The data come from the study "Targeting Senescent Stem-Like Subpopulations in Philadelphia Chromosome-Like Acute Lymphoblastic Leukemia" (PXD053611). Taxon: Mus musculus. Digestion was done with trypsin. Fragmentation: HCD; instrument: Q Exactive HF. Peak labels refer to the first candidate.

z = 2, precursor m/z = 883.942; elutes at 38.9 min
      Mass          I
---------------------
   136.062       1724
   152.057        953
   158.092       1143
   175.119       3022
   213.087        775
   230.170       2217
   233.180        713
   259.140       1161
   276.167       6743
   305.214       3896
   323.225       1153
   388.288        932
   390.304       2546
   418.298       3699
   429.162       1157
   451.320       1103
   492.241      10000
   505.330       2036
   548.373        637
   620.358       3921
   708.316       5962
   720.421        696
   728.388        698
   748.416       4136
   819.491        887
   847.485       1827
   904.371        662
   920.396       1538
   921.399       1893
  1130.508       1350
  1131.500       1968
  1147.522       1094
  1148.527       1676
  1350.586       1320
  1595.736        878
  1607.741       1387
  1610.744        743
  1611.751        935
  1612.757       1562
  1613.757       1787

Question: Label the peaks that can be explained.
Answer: [(492.241, "y4"), (276.167, "y2"), (708.316, "y6"), (748.416, "b4"), (620.358, "b3"), (305.214, "intact tag"), (418.298, "b1"), (175.119, "y1"), (390.304, "a1"), (505.330, "b2"), (847.485, "b5"), (920.396, "y8"), (259.140, "y2-NH3"), (429.162, "PDTD internal"), (158.092, "y1-NH3"), (1147.522, "y10"), (819.491, "a5"), (213.087, "PD internal"), (720.421, "a4")]

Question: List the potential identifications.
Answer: [+304.2071]-LSDQVPDTDSETR, secure

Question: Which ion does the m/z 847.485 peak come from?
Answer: The peak at m/z 847.485 is the ion b5, which here means the first 5 residues (LSDQV), charge 1+.

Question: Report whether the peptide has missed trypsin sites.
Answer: Zero missed sites.

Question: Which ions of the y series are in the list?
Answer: y1, y2, y4, y6, y8 and y10.